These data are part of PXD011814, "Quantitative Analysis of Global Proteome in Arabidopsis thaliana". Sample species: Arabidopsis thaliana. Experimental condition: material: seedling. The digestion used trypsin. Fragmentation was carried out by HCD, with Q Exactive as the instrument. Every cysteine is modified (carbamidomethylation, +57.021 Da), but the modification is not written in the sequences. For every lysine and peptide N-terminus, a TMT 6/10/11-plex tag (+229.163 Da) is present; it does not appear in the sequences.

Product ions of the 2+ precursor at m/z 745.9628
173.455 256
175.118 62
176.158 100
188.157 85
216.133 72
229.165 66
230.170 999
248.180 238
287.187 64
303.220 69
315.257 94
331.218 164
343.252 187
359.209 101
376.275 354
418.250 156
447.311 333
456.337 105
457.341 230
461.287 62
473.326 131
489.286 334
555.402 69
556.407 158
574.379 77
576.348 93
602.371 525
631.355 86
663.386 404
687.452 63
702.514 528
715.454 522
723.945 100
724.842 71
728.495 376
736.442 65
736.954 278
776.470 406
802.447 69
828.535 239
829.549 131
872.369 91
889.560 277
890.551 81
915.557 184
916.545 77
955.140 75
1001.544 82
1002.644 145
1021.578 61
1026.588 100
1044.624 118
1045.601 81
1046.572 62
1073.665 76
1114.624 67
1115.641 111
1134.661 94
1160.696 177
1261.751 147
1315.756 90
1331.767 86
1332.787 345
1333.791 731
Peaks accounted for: 376.275 [y(1)]; 447.311 [y(2)]; 576.348 [y(3)]; 663.386 [y(4)]; 776.470 [y(5)]; 889.560 [y(6)]; 1002.644 [y(7)]; 1073.665 [y(8)]; 1160.696 [y(9)]; 331.218 [b(1)]; 418.250 [b(2)]; 489.286 [b(3)]; 602.371 [b(4)]; 715.454 [b(5)]; 828.535 [b(6)]; 915.557 [b(7)]; 1044.624 [b(8)]; 1115.641 [b(9)]; 1026.588 [b(8)-H2O]; 303.220 [a(1)]; 461.287 [a(3)]; 574.379 [a(4)]; 736.954 [parent-H2O^2]; 230.170 [whole tag]
Interpretation: TSALLLSEAK
Confidence: 50%
Close rivals: TSAILLSEAK (prob. 50%)
Measured neutral mass: 1489.911 Da